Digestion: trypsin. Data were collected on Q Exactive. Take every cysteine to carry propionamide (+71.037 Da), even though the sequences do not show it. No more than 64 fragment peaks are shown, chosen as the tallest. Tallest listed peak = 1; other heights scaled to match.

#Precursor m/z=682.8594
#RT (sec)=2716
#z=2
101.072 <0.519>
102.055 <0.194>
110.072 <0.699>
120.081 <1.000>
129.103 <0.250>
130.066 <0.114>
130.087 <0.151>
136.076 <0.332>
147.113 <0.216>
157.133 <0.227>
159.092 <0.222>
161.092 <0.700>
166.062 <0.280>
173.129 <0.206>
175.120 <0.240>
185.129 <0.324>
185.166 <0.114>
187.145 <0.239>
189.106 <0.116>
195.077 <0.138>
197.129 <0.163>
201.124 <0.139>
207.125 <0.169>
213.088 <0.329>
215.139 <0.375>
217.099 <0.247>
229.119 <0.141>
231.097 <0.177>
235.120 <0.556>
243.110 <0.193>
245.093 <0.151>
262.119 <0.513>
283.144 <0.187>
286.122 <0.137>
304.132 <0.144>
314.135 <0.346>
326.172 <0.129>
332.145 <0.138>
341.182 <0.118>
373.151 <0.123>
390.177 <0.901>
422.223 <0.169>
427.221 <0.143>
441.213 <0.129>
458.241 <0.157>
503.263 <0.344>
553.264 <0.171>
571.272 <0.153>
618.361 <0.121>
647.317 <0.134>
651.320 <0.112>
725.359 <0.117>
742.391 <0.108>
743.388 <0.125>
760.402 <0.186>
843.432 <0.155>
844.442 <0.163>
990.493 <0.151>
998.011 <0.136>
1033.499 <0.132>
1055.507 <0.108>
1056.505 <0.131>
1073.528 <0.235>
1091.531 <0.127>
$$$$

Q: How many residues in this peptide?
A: Length: 13 residues.

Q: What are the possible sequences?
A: FNQIGSLTETLAA
Assignment confidence: 99%

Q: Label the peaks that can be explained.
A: [(101.072, "immonium Q"), (102.055, "immonium E"), (120.081, "immonium F"), (161.092, "y2"), (245.093, "b2-NH3"), (262.119, "b2"), (314.135, "int. TET-H2O"), (332.145, "int. TET"), (373.151, "b3-NH3"), (390.177, "b3"), (503.263, "b4"), (647.317, "b6"), (742.391, "b7-H2O"), (760.402, "b7"), (843.432, "b8-H2O"), (844.442, "y9-H2O"), (990.493, "b9"), (1073.528, "b10-H2O"), (1091.531, "b10")]

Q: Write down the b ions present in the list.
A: b2, b3, b4, b6, b7, b9 and b10.

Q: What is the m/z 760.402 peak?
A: m/z 760.402 corresponds to b7, i.e. the first 7 residues (FNQIGSL), charge 1+.